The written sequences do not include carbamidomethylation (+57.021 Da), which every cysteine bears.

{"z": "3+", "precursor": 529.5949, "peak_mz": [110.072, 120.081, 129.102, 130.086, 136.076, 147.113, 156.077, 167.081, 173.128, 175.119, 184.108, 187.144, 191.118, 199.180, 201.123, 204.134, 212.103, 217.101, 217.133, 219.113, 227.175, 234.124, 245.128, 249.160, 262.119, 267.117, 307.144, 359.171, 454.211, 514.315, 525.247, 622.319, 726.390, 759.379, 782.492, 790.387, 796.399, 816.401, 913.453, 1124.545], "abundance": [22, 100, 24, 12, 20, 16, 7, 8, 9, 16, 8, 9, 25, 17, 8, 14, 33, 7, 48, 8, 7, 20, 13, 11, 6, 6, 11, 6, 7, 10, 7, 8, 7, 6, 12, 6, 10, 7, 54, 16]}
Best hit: FAPFPNPGHGDFVGK [99%]
Formula: C76H103N19O19; Calculated monoisotopic mass: 1585.7678 Da; Explained intensity: 66%; Bond coverage: 8 of 14; Order taken from the database: F1-A2, P3-F4, P5-N6, G10-V13
Assigned peaks:
- 110.072: imm H
- 120.081: imm F
- 129.102: y1-H2O+
- 130.086: y1-NH3+
- 147.113: y1+
- 184.108: int PN-CO
- 191.118: a2+
- 204.134: y2+
- 212.103: int PN
- 217.133: int PF-CO
- 219.113: b2+
- 245.128: int PF
- 359.171: int FPN
- 622.319: y6+
- 759.379: y7+
- 816.401: y8+
- 913.453: y9+
- 1124.545: y11+

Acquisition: Organisms in this study: Spodoptera frugiperda and Trichoplusia ni. Recorded for this sample: strain: Sf21; material: cells; extract: tryptic peptides, high pH reversed-phase prefractionated; method: MaxQuant Andromeda peak list, HCD FTMS. The protein sample was treated with trypsin for digestion. Note that fragments of known charge are reported as if singly charged.